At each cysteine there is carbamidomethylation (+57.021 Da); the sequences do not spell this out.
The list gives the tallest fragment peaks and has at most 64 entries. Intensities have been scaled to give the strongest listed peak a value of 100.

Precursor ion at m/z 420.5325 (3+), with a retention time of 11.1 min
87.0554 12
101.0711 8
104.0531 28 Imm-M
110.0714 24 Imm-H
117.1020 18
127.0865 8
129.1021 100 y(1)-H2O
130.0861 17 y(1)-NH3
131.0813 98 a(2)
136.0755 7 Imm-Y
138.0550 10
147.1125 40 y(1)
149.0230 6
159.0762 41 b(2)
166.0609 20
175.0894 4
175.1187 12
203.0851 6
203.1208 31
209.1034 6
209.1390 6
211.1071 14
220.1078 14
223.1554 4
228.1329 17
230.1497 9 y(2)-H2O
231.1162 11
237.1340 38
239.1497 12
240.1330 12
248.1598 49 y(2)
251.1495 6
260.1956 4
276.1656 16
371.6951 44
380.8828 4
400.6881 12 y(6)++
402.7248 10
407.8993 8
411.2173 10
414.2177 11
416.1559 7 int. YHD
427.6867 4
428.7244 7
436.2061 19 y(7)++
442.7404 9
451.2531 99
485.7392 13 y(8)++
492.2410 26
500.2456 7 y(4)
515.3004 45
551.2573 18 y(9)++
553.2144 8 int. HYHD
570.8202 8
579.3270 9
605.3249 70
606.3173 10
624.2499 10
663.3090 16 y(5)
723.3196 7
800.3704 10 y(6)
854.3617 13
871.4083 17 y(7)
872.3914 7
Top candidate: SAMVAHYHDTK (0.99)
Mods: none; Formula: C54H82N16O17S; Calculated mass: 1258.5765 Da; Precursor error: -0.6 ppm; Share of listed intensity explained: 43%; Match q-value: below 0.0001; Protein match: Eukaryotic translation initiation factor 3 subunit A (100116055, A0A7M7GFH7); Residues: 551-561

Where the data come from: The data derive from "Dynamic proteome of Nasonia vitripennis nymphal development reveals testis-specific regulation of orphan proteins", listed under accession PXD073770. Organism of origin: Nasonia vitripennis. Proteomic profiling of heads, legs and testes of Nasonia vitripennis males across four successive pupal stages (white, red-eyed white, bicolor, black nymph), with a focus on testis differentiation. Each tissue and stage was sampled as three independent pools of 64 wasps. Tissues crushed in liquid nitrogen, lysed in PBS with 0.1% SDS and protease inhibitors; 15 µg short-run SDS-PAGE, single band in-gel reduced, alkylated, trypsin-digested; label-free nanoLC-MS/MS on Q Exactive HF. Digested with trypsin. Spectra from Q Exactive HF.